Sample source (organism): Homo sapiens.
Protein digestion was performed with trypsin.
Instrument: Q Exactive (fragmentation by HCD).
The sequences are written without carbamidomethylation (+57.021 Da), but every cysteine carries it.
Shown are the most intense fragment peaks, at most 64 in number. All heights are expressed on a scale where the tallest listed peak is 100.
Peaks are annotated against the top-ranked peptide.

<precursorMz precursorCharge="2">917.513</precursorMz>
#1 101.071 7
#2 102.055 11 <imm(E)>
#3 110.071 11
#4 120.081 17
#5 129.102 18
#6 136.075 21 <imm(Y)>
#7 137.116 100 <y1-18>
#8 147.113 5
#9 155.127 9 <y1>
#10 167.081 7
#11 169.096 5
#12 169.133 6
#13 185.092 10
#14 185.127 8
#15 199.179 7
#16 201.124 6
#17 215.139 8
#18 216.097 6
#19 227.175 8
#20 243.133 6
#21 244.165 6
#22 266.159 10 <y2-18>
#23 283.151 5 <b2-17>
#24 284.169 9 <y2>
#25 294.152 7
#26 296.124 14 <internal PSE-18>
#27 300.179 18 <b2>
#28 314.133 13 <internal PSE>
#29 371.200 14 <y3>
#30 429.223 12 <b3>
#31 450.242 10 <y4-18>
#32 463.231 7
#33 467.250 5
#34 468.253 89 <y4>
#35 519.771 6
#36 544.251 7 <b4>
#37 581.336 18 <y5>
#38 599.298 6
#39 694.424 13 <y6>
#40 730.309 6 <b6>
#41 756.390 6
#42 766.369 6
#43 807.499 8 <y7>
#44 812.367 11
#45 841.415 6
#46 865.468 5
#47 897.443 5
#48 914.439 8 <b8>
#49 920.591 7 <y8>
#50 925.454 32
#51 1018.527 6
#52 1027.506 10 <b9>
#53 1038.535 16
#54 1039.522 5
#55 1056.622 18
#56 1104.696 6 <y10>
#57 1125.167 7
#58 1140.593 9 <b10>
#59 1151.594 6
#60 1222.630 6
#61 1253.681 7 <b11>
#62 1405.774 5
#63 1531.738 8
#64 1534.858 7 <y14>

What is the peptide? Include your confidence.
1. YK[+8.0142]EDGEALLILLPSEK[+8.0142] | very high, 99%

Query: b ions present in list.
b2, b3, b4, b6, b8, b9, b10 and b11.